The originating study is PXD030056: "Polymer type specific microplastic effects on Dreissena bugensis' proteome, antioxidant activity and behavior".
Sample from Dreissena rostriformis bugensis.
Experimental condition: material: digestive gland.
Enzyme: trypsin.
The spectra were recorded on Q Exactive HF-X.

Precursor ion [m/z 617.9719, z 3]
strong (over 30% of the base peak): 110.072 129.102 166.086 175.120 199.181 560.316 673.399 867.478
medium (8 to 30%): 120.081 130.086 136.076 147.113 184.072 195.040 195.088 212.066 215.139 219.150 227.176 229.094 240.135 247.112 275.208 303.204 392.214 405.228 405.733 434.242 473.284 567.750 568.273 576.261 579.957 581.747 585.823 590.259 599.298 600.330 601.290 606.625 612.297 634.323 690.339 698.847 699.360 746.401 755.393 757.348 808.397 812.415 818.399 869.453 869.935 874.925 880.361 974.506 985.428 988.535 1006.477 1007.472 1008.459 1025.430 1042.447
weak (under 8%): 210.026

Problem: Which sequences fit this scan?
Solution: NNNLEREN(+0.98)GHLSGQLR [98%]

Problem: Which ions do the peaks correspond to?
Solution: y5 at 560.316; y6 at 673.399; immonium H at 110.072; y8 at 867.478; y1 at 175.120; b2 at 229.094; y14 2+ at 812.415; b9 at 1042.447; b2-NH3 at 212.066; y8 2+ at 434.242; y4 at 473.284; prec-NH3 3+ at 612.297; y13 2+ at 755.393; b8 at 985.428; b10 2+ at 590.259; y7 2+ at 405.733; y12 2+ at 698.847; b9-NH3 at 1025.430; int(GH) at 195.088; b10-NH3 2+ at 581.747; y12-NH3 2+ at 690.339; y15 3+ at 579.957; y11 2+ at 634.323